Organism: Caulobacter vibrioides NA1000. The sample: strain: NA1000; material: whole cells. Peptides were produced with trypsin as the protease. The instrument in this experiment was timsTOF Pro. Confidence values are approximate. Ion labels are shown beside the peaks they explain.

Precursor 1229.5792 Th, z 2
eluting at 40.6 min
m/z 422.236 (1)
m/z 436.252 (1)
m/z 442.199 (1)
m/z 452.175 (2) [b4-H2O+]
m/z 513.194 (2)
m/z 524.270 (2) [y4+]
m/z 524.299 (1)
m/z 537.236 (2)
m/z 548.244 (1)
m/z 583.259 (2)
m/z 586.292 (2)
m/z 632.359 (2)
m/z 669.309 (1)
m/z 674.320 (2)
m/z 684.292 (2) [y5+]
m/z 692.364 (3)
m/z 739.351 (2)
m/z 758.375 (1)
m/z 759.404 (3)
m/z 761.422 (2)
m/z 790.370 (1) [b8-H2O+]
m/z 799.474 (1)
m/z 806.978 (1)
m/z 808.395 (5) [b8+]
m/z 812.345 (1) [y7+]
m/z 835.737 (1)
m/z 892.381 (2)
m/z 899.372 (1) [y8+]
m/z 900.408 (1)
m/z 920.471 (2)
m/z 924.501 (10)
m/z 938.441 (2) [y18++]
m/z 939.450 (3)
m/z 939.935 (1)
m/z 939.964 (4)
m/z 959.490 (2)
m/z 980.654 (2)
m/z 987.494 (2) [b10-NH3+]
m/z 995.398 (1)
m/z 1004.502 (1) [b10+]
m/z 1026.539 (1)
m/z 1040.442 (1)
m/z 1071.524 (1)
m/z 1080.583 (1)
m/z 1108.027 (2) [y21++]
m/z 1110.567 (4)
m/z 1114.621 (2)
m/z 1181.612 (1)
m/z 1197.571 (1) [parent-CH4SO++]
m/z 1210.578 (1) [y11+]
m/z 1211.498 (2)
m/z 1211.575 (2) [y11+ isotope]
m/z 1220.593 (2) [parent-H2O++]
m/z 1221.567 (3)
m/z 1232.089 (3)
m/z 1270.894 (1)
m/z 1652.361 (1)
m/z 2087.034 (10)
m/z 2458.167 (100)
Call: ENEPLPGAPVPM(ox)PTISGAC(cam)FAMR (0.90)
Modifications: oxidation on M12 and carbamidomethylation on C19
Formula: C106H168N28O33S3
Calculated monoisotopic mass: 2457.1491 Da
Mass error: -2.1 ppm
Backbone bonds with an ion: 9 of 22
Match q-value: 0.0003
From protein: Rhamnosyl transferase (CCNA_00497, A0A0H3C6Z5)
Protein positions: 180-202
Taxon: Caulobacter vibrioides
Measured neutral mass: 2457.144 Da